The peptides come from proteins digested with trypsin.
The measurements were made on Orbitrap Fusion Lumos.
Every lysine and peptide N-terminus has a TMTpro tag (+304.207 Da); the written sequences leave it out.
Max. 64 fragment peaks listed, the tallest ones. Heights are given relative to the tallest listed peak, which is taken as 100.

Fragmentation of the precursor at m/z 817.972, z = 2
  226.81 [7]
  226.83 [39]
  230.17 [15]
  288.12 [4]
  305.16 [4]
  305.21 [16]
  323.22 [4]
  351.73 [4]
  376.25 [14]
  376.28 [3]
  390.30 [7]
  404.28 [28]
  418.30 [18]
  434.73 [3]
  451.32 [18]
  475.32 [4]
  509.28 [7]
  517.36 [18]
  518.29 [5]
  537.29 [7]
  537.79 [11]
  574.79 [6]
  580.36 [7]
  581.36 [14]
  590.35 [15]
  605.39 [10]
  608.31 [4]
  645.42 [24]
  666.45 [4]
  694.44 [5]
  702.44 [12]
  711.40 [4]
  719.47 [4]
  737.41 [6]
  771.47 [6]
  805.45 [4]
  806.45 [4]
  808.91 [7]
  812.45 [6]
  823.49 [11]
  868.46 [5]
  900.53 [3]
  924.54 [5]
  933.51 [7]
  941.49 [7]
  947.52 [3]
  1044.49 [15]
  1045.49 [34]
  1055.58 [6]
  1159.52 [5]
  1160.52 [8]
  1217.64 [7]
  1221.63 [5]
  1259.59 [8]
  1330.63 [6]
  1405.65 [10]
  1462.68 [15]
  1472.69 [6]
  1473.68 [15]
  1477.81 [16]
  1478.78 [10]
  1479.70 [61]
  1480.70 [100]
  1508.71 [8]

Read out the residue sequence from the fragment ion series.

The precursor at m/z 817.972 with charge 2+ has a neutral mass of 1633.929 Da.

The y series is read from the C-terminus and starts from water plus a proton (19.018):
y1 451.32: +432.30 = K(+304.21)
y2 580.36: +129.04 = E
y3 711.40: +131.04 = M
y4 812.45: +101.05 = T
y5 941.49: +129.04 = E
y7 1217.64: +276.15 = a gap that may be L/I + Y (this step gives no order)
Last y ion to MH+: 417.30 = L/I with the terminal +304.21

b series, N-terminal residue first, counted from a proton (1.007):
b1 418.30: +417.29 = L/I with the terminal +304.21
b2 581.36: +163.06 = Y
b3 694.44: +113.08 = L/I
b4 823.49: +129.05 = E
b5 924.54: +101.05 = T
b6 1055.58: +131.04 = M
Difference between MH+ less water and the last b ion: 561.35 = a gap that may be E + K(+304.21) (this step gives no order)

LYIETMEK, calculated mass 1633.925 Da, is the peptide that was matched. The ladders do not distinguish L from I.

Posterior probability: 99%
Matched peaks:
b1: 418.30
y1: 451.32
intact tag: 305.21
b2: 581.36
b4: 823.49
a1: 390.30
y7: 1217.64
y5: 941.49
y2: 580.36
y4: 812.45
b6: 1055.58
b5: 924.54
b3: 694.44
a3: 666.45
y3: 711.40
Likely co-fragmented peptide: AVDFMASSQAFR, 2+, precursor 817.42. Ions: b2 475.32, b3 590.35, y5 608.31, b4 737.41, b5 868.46, y9 1044.49, y10 1159.52